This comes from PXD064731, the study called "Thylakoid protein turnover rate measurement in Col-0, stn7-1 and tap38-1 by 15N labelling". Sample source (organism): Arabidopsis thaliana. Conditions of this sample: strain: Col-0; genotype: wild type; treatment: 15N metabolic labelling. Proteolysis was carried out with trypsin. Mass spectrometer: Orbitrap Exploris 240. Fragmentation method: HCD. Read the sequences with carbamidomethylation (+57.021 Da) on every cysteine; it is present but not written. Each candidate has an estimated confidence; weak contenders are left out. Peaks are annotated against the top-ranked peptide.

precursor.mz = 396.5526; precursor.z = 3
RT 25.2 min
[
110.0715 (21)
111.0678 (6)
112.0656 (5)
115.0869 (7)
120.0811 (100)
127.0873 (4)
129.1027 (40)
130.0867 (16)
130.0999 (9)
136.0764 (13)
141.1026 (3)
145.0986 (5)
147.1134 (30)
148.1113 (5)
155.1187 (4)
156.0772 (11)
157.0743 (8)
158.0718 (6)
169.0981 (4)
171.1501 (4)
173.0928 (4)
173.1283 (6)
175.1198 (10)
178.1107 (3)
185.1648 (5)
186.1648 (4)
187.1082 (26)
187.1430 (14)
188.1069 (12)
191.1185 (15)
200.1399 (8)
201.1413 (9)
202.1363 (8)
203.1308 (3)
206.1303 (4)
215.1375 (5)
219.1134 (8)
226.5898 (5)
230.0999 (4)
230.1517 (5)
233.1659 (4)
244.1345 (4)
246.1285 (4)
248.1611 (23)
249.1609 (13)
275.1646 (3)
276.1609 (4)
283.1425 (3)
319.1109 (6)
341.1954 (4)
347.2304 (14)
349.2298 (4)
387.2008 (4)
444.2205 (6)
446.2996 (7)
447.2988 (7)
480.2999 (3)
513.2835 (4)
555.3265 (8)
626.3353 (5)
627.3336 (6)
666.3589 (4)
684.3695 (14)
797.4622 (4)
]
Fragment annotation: 120.08 -> imm F | 129.10 -> y1-H2O | 147.11 -> y1 | 110.07 -> imm H | 130.09 -> y1-NH3 | 191.12 -> a2 | 684.37 -> y6 | 555.33 -> y5 | 219.11 -> b2 | 666.36 -> y6-H2O
Peptide: FAATIESAHLK, probability 0.99
Modifications: none | Monoisotopic mass: 1186.6346 Da | Error: +1.1 ppm | Bond coverage: 4 of 10 | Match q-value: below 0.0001